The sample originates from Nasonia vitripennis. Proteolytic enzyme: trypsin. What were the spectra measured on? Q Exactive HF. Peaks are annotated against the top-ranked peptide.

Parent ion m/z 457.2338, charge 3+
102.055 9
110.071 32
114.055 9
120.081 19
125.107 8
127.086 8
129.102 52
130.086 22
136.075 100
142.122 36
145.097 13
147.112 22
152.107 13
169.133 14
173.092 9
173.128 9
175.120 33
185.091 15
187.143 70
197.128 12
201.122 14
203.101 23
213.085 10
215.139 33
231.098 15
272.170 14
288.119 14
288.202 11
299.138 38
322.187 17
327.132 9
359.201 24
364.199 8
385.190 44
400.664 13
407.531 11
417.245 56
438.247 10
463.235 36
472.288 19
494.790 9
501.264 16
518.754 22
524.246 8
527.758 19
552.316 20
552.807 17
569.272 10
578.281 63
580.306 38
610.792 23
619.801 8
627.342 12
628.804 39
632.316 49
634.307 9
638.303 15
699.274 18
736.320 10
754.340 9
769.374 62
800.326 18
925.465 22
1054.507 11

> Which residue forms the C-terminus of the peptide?
It is arginine (R).

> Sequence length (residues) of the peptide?
12 residues in total.

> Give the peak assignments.
175.120: y1 +R; 272.170: y2 +P; 359.201: y3 +S; 472.288: y4 +I; 632.316: y5 +C[+57.0215]; 769.374: y6 +H; 385.190: y6 2+; 925.465: y8 +GV; 463.235: y8 2+; 1054.507: y9 +E; 527.758: y9 2+; 578.281: y10 2+ +T; 628.804: y11 2+ +T; 215.139: b2 +LT; 518.754: y9-H2O 2+; 569.272: y10-H2O 2+; 619.801: y11-H2O 2+; 197.128: b2-H2O; 187.143: a2; 173.128: internal IS-CO; 185.091: internal SP; 201.122: internal IS; 203.101: internal TT; 213.085: internal TE-H2O; 231.098: internal TE; 288.119: internal TEG; 102.055: immonium E; 110.071: immonium H

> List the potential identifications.
LTTEGVHC[+57.0215]ISPR (confidence 99%)